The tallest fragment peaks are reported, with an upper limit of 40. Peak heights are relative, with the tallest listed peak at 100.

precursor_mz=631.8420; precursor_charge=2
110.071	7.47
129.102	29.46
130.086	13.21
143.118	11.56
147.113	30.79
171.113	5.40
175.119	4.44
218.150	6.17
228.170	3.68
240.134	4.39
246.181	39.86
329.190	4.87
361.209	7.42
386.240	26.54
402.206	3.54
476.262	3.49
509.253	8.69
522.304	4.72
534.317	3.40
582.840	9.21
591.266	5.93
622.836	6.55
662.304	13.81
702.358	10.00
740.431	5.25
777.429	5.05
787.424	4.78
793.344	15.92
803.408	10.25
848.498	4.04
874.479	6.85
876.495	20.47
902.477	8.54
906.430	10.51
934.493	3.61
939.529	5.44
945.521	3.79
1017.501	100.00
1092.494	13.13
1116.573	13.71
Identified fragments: 147.113 [y1 +K] | 246.181 [y2 +V] | 361.209 [y3 +D] | 787.424 [y7] | 934.493 [y8 +F] | 329.190 [b3 +ATR] | 476.262 [b4 +F] | 702.358 [b6 +PE] | 803.408 [b7 +T] | 402.206 [b7++] | 902.477 [b8 +V] | 1017.501 [b9 +D] | 509.253 [b9++] | 1116.573 [b10 +V] | 129.102 [y1-H2O] | 130.086 [y1-NH3] | 228.170 [y2-H2O] | 874.479 [a8] | 622.836 [parent-H2O++]
Top hit: ATRFPETVDVK
ID confidence: very strong, 99%
Calculated monoisotopic mass: 1261.6667 Da; Precursor mass error: +2.2 ppm; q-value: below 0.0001; Taxon: Akkermansia muciniphila; Precursor neutral mass: 1261.669 Da

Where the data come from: Species of origin: Akkermansia muciniphila ATCC BAA-835. Sample conditions: strain: MucT (ATCC BAA-835); material: cells; medium: basal medium; treatment: vehicle control; time: 12 h. Protease for the digest: trypsin. The instrument in this experiment was Orbitrap Exploris 480; ions were fragmented by HCD.